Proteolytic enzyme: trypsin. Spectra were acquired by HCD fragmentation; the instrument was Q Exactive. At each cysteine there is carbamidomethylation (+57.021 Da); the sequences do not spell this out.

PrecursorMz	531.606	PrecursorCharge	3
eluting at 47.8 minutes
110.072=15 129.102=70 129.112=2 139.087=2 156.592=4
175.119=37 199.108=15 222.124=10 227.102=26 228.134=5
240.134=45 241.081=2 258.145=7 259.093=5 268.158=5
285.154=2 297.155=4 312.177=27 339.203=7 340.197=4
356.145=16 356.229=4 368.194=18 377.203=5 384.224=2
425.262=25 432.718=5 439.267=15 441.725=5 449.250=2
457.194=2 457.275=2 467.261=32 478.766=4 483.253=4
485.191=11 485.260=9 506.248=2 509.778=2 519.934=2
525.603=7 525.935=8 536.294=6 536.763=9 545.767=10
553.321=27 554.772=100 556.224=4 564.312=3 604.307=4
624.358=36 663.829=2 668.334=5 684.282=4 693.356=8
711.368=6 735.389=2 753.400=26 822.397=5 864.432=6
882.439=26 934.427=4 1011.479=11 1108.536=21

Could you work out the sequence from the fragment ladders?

The precursor, m/z 531.606 with charge state 3+, has neutral mass 1591.796 Da.

Reading the y ions from the C-terminus, with water plus a proton (19.018) as the start:
y1 175.119: +156.101 = R
y2 312.177: +137.058 = H
y3 425.262: +113.085 = L/I
y4 553.321: +128.059 = Q
y5 624.358: +71.037 = A
y6 753.400: +129.042 = E
y7 882.439: +129.039 = E
y8 1011.479: +129.040 = E
y9 1108.536: +97.057 = P
Whole peptide (MH+) minus the last y ion: 484.27 = residues not identified by this step

b series (read from the N-terminus; start 1.007, a proton):
b2 258.145: +257.138 = a gap (could be E + K, or R + T, in either order)
b? 711.368: +453.223 = residues not identified by this step

The complement of y 1108.536 lies 227.13 from b 258.145: a gap (could be A + R, or L/I + N, or Q + V, in either order)

That gives [257.138][227.13]PEEEAQLHR; these steps do not settle the rest. L is written for L/I.

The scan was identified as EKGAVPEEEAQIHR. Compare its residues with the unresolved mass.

- EK: calculated 257.138, observed 257.138
- GAV: calculated 227.127, observed 227.13
Whole peptide: calculated 1591.795 Da, measured 1591.796.

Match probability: 99%
Peak identities: 110.072: H immonium; 129.112: R immonium; 156.592: y2++; 175.119: y1; 199.108: int PE-CO; 227.102: int PE; 228.134: int GAV; 240.134: b2-H2O; 241.081: int EE-H2O; 258.145: b2; 259.093: int EE; 297.155: b3-H2O; 312.177: y2; 356.145: int PEE; 356.229: int KGAV; 368.194: b4-H2O; 377.203: y6++; 425.262: y3; 432.718: y7-H2O++; 441.725: y7++; 467.261: b5-H2O; 485.191: int PEEE; 506.248: y8++; 525.603: precursor-H2O+++; 525.935: precursor-NH3+++; 536.294: y4-NH3; 545.767: y9-H2O++; 553.321: y4; 554.772: y9++; 556.224: int PEEEA; 564.312: b6-H2O; 604.307: y10++; 624.358: y5; 668.334: y12++; 684.282: int PEEEAQ; 693.356: b7-H2O; 711.368: b7; 735.389: y6-H2O; 753.400: y6; 822.397: b8-H2O; 864.432: y7-H2O; 882.439: y7; 1011.479: y8; 1108.536: y9